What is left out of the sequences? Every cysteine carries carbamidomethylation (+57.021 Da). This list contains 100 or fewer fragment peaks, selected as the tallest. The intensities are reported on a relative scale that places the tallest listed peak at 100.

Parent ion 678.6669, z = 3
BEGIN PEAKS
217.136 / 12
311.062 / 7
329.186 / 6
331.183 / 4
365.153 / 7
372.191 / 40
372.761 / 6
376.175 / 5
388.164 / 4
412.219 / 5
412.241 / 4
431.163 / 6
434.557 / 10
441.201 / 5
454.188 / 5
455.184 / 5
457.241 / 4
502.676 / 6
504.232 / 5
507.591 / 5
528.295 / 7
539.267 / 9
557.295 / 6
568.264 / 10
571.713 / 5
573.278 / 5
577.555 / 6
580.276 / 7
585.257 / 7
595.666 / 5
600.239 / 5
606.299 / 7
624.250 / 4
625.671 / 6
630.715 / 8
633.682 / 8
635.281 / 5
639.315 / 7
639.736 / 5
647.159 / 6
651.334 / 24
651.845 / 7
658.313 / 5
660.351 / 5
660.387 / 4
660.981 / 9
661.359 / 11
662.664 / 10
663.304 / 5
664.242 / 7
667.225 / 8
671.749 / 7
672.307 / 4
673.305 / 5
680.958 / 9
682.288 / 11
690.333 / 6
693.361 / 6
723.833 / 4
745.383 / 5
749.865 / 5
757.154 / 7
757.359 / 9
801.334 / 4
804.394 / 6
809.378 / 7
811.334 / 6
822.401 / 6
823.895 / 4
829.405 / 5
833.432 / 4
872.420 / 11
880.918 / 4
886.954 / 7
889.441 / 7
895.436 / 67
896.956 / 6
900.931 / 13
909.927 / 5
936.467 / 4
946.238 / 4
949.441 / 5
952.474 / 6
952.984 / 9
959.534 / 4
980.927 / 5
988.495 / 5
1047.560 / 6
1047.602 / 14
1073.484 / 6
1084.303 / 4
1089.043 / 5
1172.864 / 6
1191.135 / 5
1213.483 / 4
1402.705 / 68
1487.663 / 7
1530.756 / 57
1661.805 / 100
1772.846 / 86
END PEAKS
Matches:
1) MIQMQTNLEVADNSGARR (probable, 90%)
PTMs: none
Precursor error: +0.3 ppm
Cleavages seen: 6 of 17
Protein's organism: Caulobacter vibrioides
Precursor neutral mass: 2032.979 Da
Peak assignments:
660.351  y(6)
651.334  y(12)(2+)
1402.705  y(13)
1530.756  y(14)
1661.805  y(15)
895.436  y(16)(2+)
504.232  b(4)
822.401  y(15)-H2O(2+)
1772.846  y(16)-NH3
217.136  a(2)
388.164  QMQ internal
457.241  QTNL internal

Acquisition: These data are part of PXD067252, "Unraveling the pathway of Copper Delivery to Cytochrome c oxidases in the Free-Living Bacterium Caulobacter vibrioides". Origin (species): Caulobacter vibrioides NA1000. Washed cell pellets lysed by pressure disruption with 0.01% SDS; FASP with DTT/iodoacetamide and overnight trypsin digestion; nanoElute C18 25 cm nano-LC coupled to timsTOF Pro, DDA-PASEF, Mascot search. Conditions of this sample: strain: NA1000; material: whole cells. The enzyme used for digestion was trypsin. Instrument = timsTOF Pro.